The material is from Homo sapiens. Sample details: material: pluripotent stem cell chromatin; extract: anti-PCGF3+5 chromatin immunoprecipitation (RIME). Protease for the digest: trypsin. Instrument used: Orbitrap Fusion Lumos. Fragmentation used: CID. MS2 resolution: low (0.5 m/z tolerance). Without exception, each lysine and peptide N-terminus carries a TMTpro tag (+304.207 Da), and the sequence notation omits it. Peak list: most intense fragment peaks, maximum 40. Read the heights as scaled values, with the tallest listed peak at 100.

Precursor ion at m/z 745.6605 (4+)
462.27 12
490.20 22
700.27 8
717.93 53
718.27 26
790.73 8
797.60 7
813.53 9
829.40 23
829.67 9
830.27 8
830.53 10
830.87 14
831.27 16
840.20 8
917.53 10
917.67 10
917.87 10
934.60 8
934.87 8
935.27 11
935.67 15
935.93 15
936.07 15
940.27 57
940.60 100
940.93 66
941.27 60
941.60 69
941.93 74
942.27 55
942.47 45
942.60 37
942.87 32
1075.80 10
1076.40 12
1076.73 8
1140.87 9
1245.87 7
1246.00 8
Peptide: GQPLEPKVYTMGPPREELSSR (prob. 0.90)
Theoretical neutral mass: 2978.6145 Da | Explained intensity: 19% | Bonds covered: 5 of 20 | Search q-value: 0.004
Assigned peaks:
462.27 12 y4 or a2
490.20 22 b2
700.27 8 b4
717.93 53 y16(3+)
718.27 26 unassigned
790.73 8 unassigned
797.60 7 unassigned
813.53 9 unassigned
829.40 23 b5
829.67 9 unassigned
830.27 8 unassigned
830.53 10 unassigned
830.87 14 y19(3+)
831.27 16 unassigned
840.20 8 b17(3+)
917.53 10 unassigned
917.67 10 unassigned
917.87 10 unassigned
934.60 8 unassigned
934.87 8 unassigned
935.27 11 unassigned
935.67 15 unassigned
935.93 15 unassigned
936.07 15 b20(3+)
940.27 57 unassigned
940.60 100 unassigned
940.93 66 unassigned
941.27 60 unassigned
941.60 69 unassigned
941.93 74 unassigned
942.27 55 unassigned
942.47 45 unassigned
942.60 37 unassigned
942.87 32 unassigned
1075.80 10 unassigned
1076.40 12 y16(2+)
1076.73 8 unassigned
1140.87 9 y17(2+)
1245.87 7 unassigned
1246.00 8 y19(2+)